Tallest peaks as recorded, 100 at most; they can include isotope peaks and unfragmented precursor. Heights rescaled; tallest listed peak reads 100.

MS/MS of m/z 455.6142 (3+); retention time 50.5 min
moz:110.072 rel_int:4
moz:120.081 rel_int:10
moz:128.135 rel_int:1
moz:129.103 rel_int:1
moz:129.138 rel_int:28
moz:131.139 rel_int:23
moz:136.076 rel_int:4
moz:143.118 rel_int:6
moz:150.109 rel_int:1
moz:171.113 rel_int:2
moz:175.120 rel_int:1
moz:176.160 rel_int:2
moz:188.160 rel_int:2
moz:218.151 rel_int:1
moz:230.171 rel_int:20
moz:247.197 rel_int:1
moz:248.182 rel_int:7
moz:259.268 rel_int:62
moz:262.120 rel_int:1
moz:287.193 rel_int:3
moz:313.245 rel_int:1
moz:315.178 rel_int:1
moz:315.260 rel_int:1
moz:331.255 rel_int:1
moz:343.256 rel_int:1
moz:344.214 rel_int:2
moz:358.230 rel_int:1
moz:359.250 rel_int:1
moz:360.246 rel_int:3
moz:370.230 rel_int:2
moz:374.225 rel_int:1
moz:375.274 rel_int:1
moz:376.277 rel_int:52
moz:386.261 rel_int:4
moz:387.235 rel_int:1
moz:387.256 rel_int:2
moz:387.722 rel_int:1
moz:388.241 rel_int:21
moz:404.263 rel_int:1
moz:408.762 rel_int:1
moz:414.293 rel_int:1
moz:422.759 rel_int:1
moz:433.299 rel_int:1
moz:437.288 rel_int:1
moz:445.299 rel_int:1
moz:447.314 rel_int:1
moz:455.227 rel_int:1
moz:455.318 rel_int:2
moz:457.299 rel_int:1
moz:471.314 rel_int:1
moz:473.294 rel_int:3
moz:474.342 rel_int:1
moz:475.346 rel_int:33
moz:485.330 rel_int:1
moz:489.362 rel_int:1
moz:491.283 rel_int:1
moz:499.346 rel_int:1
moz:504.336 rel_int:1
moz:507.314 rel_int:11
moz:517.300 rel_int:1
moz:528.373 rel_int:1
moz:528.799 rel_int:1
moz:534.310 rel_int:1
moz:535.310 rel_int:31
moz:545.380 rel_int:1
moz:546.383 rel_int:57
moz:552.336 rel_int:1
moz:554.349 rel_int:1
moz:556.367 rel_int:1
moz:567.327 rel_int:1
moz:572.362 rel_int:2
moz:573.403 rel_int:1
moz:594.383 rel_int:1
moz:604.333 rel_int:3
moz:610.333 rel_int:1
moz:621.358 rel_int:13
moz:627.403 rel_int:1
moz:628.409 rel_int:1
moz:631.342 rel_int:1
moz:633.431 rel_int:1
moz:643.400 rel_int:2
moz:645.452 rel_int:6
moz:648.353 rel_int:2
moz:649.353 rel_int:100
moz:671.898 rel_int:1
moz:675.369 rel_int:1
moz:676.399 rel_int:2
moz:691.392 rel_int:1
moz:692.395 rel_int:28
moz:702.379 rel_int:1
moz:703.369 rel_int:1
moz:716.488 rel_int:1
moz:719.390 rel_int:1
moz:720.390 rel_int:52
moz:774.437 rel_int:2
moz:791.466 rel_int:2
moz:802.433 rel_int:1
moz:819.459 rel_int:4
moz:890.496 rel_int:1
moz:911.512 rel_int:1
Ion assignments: 376.277 y1, 475.346 y2, 546.383 y3, 645.452 y4, 716.488 y5, 287.193 b1, 388.241 b2, 535.310 b3, 649.353 b4, 720.390 b5, 819.459 b6, 890.496 b7, 359.250 y1-NH3, 528.373 y3-H2O, 370.230 b2-H2O, 517.300 b3-H2O, 631.342 b4-H2O, 702.379 b5-H2O, 703.369 b5-NH3, 802.433 b6-NH3, 360.246 a2, 507.314 a3, 621.358 a4, 692.395 a5, 791.466 a6, 143.118 internal-AV-CO, 171.113 internal-AV, 262.120 internal-FN, 120.081 imm(F), 230.171 tag ion, 128.135 reporter, 129.138 reporter, 131.139 reporter
Candidates, best first:
* [+229.1629]-GTFNAVAVK[+229.1629]: firm, 99%
Modified residues: a TMT 6/10/11-plex tag on the N-terminus and a TMT 6/10/11-plex tag on K9
Formula: C57[13C]8H107N13[15N]2O16
Theoretical neutral mass: 1363.8229 Da
Share of listed intensity explained: 77%
Bond coverage: 8 of 8
Source protein: Chaperonin GroEL (groEL, P28598)
Neutral mass: 1363.821 Da
Residues the ladder does not order: none

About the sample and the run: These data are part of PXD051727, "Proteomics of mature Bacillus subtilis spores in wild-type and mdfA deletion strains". The material is from Bacillus subtilis PY79. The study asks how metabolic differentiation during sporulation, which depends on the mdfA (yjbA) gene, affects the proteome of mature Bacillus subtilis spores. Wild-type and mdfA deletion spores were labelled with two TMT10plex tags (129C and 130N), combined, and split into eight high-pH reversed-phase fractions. Recorded for this sample: strain: PY79; material: mature spores; extract: high pH reversed-phase peptide fraction; fraction: 6. Protein digestion was performed with trypsin. Acquired on Orbitrap Fusion.